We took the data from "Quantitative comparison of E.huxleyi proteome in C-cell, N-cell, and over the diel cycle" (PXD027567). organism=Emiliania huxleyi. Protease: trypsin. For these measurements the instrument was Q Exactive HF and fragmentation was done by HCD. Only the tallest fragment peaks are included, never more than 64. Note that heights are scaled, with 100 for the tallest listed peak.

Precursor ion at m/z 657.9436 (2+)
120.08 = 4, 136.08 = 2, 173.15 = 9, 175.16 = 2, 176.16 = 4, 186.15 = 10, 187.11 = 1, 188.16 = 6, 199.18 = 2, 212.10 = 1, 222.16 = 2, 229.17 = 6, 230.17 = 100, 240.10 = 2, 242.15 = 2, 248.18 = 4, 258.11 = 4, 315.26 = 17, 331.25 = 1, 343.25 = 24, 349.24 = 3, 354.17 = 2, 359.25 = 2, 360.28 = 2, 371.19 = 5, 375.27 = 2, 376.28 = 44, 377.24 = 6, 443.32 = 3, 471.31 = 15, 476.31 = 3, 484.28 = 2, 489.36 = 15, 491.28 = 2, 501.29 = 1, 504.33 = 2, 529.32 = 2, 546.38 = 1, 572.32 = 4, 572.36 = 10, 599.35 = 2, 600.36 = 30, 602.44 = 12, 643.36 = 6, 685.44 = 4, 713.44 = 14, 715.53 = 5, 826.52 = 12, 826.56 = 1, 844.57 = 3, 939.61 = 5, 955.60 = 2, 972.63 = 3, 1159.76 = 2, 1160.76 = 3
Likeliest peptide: [+229.1629]-LQEILIK[+229.1629] 0.98
Chemical formula: C56[13C]8H113N11[15N]2O15; Monoisotopic mass: 1313.8688 Da; Cleavages seen: 6 of 6; Residues whose order the peaks leave open: none
Peak assignments:
230.17: intact tag
240.10: internal-QE-H2O
258.11: internal-QE
315.26: a1
343.25: b1
359.25: y1-NH3
371.19: internal-QEI
376.28: y1
443.32: a2
471.31: b2
484.28: internal-QEIL
489.36: y2
572.36: a3
600.36: b3
602.44: y3
685.44: a4
713.44: b4
715.53: y4
826.52: b5
826.56: y5-H2O
844.57: y5
939.61: b6
955.60: y6-NH3
972.63: y6